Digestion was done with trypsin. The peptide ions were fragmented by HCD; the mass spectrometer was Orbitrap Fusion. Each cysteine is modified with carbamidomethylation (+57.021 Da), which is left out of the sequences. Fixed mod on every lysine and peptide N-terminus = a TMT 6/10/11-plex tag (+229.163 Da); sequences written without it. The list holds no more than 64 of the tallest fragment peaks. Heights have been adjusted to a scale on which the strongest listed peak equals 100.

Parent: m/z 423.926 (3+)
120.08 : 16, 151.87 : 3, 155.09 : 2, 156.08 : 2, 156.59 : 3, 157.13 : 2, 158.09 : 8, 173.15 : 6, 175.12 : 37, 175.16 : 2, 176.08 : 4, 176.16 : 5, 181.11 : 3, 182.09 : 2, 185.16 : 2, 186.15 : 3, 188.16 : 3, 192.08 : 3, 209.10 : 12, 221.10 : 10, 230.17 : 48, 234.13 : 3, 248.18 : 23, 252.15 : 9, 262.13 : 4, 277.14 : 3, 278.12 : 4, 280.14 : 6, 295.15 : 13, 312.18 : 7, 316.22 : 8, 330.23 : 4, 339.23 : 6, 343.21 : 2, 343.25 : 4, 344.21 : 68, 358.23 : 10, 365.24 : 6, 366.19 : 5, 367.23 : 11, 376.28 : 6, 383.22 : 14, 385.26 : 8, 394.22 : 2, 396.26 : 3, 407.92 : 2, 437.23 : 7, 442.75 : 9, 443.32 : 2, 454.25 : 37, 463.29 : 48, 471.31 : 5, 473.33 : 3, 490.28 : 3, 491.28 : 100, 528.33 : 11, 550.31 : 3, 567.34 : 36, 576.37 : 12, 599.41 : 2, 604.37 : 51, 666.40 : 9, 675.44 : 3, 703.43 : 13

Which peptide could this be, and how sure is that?
1. NFLVLAAHR (0.99)

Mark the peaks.
491.28: b2+
344.21: b1+
604.37: b3+
463.29: a2+
230.17: tag ion
454.25: y4+
175.12: y1+
567.34: y5+
120.08: immonium F
383.22: y3+
703.43: b4+
295.15: y2-NH3+
576.37: a3+
209.10: AH internal
666.40: y6+
316.22: a1+
158.09: y1-NH3+
312.18: y2+
437.23: y4-NH3+
280.14: AAH internal
366.19: y3-NH3+
181.11: AH-CO internal
550.31: y5-NH3+
675.44: a4+
156.59: y2++

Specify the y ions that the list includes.
y1, y2, y3, y4, y5 and y6.

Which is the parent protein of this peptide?
Ubiquitin-like modifier-activating enzyme ATG7 (Atg7, Q641Y5), residues 243 to 251.

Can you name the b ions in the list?
b1, b2, b3 and b4.

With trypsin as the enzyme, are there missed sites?
The peptide contains none.